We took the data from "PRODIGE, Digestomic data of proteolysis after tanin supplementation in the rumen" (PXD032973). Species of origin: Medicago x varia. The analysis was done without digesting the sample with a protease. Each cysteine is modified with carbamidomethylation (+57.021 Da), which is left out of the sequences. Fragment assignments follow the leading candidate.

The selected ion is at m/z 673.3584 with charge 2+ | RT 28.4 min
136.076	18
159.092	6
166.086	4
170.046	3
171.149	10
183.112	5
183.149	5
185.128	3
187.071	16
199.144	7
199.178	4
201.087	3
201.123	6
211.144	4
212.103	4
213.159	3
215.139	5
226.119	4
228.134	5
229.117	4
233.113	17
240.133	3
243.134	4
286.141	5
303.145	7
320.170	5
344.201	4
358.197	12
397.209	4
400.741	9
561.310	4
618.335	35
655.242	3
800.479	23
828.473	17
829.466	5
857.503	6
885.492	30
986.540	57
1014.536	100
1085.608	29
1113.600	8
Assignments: {"y(2)": 233.113, "b(2)": 320.170, "b(5)": 561.310, "b(6)": 618.335, "b(7)^2+": 358.197, "b(8)": 828.473, "b(9)": 885.492, "b(10)": 1014.536, "b(11)": 1113.600, "b(2)-NH3": 303.145, "a(8)": 800.479, "a(9)": 857.503, "a(10)": 986.540, "a(11)": 1085.608, "int. VV-CO": 171.149, "int. PL-CO": 183.149, "int. IA": 185.128, "int. GE": 187.071, "int. VV": 199.144, "int. EV-CO": 201.123, "int. PL": 211.144, "int. GGP": 212.103, "int. EV": 229.117, "int. GEV": 286.141, "int. PLGE": 397.209, "imm(Y)": 136.076}
Best match: YRIAGGPLGEVVD (prob. 0.99)
PTMs: none; Chemical formula: C60H96N16O19; Theoretical neutral mass: 1344.7038 Da; Matched intensity: 86%; Backbone bonds with an ion: 8 of 12; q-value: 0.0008; Precursor neutral mass: 1344.702 Da; Stretches of unproven order: Y1-R2, I3-G5, V12-D13